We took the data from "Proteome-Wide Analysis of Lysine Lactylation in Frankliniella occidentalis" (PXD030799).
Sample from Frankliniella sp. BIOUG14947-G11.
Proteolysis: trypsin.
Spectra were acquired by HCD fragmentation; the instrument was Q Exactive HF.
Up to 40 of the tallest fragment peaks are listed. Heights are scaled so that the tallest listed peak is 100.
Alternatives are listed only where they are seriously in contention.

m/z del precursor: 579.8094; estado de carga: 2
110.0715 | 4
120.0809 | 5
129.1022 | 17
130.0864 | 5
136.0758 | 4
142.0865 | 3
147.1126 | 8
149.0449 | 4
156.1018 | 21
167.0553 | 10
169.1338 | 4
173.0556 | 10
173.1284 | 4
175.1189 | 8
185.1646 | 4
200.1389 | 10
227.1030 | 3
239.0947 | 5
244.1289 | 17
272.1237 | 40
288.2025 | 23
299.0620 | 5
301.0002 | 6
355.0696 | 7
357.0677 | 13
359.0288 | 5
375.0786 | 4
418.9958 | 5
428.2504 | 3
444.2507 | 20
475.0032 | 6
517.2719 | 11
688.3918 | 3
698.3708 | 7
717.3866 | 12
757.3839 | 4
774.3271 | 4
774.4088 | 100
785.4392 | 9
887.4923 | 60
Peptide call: DGVLGK[Lactyl]NDLR (confidence 90%)
Calculated mass: 1157.6041 Da
Precursor mass error: +0.2 ppm
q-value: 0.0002
Matched peaks: 173.0556 [b2] | 175.1189 [y1] | 244.1289 [a3] | 272.1237 [b3] | 288.2025 [y2] | 444.2507 [y7++] | 517.2719 [y4] | 717.3866 [y5] | 757.3839 [y6-NH3] | 774.4088 [y6] | 887.4923 [y7]